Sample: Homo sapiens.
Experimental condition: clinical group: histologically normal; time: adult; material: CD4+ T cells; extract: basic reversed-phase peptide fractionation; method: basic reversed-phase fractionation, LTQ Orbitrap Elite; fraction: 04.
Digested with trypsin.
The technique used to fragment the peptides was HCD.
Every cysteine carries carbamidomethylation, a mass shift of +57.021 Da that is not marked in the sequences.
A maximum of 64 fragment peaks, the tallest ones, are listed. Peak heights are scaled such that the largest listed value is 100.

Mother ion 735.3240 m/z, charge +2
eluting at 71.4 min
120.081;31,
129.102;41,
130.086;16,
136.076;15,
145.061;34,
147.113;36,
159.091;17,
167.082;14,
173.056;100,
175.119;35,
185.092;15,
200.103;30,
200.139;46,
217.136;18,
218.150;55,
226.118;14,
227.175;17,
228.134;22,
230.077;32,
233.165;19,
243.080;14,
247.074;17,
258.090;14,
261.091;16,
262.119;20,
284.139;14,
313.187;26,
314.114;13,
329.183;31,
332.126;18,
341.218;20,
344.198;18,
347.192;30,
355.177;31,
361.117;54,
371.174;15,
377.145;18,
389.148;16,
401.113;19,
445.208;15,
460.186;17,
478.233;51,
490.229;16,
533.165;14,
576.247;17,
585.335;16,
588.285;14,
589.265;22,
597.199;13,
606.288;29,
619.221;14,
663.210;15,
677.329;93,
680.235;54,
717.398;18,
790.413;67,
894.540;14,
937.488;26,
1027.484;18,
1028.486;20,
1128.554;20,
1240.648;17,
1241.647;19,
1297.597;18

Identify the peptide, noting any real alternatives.
[Carbamyl]-EMDNFLAQMEAK
Probability correct: 0.99

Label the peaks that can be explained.
147.11: y1; 218.15: y2; 347.19: y3; 478.23: y4; 606.29: y5; 677.33: y6; 790.41: y7; 937.49: y8; 1297.60: y11; 173.06: b1; 533.17: b4; 680.24: b5; 129.10: y1-H2O; 130.09: y1-NH3; 200.14: y2-H2O; 329.18: y3-H2O; 588.29: y5-H2O; 589.27: y5-NH3; 401.11: b3-H2O; 663.21: b5-NH3; 145.06: a1; 200.10: int. AQ; 230.08: int. DN; 243.08: int. ME-H2O; 247.07: int. MD; 261.09: int. ME; 262.12: int. NF; 313.19: int. LAQ; 314.11: int. MEA-H2O; 332.13: int. MEA; 361.12: int. MDN; 377.15: int. DNF; 389.15: int. QME; 460.19: int. AQME; 490.23: int. DNFL; 120.08: immonium F

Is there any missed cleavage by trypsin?
Missed sites: 0.

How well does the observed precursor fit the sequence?
Compared with the calculated m/z (735.3236), the error amounts to +0.5 ppm.

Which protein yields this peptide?
DnaJ homolog subfamily C member 9 (DNAJC9, Q8WXX5), residues 230 to 241.